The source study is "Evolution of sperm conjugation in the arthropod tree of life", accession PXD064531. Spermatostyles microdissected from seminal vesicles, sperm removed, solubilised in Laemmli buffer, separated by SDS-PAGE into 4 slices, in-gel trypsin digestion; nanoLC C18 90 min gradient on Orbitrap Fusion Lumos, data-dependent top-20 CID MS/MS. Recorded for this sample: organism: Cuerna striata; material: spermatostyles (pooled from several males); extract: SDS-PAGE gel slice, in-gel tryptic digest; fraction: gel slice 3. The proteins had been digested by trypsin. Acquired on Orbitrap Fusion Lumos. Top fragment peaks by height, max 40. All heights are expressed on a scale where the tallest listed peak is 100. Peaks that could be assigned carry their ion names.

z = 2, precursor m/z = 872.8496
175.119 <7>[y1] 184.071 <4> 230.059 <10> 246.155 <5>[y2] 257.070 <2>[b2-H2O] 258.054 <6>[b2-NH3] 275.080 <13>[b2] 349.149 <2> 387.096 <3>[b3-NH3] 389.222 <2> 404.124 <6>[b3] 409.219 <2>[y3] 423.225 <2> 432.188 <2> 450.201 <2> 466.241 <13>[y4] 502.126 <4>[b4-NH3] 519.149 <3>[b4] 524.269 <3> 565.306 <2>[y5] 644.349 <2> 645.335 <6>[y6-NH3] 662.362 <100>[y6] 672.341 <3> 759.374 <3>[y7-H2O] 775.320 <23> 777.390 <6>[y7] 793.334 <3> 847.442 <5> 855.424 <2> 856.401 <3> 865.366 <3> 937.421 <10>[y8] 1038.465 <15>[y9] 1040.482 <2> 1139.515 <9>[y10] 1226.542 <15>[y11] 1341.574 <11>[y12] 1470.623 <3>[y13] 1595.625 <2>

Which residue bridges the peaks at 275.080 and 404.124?
For a gap of 129.044, the match is glutamate (E), with residue mass 129.043.

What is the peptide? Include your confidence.
C(cam)NEDSTTC(cam)DPVGYAR
P(correct): 99%

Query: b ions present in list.
b2, b3 and b4.

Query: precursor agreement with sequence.
The calculated m/z is 872.8487, so the error is +1.0 ppm.

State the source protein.
Uncharacterized protein (g.33660, A0A1B6GWR2, Cuerna arida), residues 20 to 34 (not unique: other genes encoding it, 1).

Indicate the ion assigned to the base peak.
The identity of the m/z 662.362 peak is y6: the last 6 residues (PVGYAR), charge 1+.